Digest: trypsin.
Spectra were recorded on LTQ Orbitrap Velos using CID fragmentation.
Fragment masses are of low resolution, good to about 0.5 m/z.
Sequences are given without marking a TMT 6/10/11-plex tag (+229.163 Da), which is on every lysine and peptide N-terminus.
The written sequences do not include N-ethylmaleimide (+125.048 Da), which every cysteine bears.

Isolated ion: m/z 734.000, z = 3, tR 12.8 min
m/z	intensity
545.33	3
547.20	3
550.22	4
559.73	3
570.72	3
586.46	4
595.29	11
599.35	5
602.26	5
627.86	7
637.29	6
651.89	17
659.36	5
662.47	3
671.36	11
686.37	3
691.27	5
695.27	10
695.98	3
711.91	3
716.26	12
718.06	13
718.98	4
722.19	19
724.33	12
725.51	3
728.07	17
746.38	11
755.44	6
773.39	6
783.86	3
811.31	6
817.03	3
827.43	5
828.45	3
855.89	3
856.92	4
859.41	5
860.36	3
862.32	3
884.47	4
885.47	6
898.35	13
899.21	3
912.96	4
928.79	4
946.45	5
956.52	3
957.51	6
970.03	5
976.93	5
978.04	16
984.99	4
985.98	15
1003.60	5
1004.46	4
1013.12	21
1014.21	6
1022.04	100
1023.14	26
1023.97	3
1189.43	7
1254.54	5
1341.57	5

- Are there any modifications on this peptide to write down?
  No.

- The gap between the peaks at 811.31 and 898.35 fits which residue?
  The gap comes to 87.04. The residue that fits is serine (S), residue mass 87.03.

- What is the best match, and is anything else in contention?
  NSGNSSCGGAISSSSSNSSR [near certain]

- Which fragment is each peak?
  550.22 y(5)
595.29 b(10)^2
602.26 b(4)
637.29 y(6)
651.89 b(11)^2
671.36 b(5)-H2O
695.27 b(12)^2
724.33 y(7)
725.51 y(7) iso1
728.07 parent-H2O^3
811.31 y(8)
856.92 y(17)^2
885.47 y(18)^2
898.35 y(9)
899.21 y(9) iso1
1189.43 b(10)